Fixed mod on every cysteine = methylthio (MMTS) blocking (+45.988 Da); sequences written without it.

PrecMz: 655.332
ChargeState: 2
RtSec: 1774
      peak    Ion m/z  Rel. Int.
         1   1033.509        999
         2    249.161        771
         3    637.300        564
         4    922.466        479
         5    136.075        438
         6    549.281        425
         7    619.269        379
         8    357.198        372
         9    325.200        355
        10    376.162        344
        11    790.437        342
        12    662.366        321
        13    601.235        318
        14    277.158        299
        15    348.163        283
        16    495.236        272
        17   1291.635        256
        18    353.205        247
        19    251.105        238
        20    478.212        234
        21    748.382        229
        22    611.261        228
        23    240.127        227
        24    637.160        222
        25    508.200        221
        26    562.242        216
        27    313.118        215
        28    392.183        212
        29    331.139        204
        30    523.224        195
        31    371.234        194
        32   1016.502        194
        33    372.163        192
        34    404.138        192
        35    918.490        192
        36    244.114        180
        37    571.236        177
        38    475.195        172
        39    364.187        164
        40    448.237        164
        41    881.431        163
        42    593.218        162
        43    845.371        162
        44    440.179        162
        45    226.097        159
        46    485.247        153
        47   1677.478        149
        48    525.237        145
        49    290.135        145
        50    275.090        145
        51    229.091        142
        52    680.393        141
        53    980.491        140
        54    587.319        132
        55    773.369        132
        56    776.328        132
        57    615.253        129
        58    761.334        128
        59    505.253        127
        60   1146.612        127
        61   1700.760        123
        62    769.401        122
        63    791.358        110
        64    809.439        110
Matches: {"YLDQQITAETK": 0.99}
Explained intensity: 30%
Bond coverage: 7 of 10
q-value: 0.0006
Measured neutral mass: 1308.649 Da
Order taken from the database: A8-K11
What each peak is: 136.075 -> imm(Y), 249.161 -> a2, 277.158 -> b2, 364.187 -> a3, 392.183 -> b3, 448.237 -> y4, 549.281 -> y5, 662.366 -> y6, 790.437 -> y7, 918.490 -> y8, 1016.502 -> y9-NH3, 1033.509 -> y9, 1146.612 -> y10

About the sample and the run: Protease used: trypsin. Which instrument? TripleTOF 5600.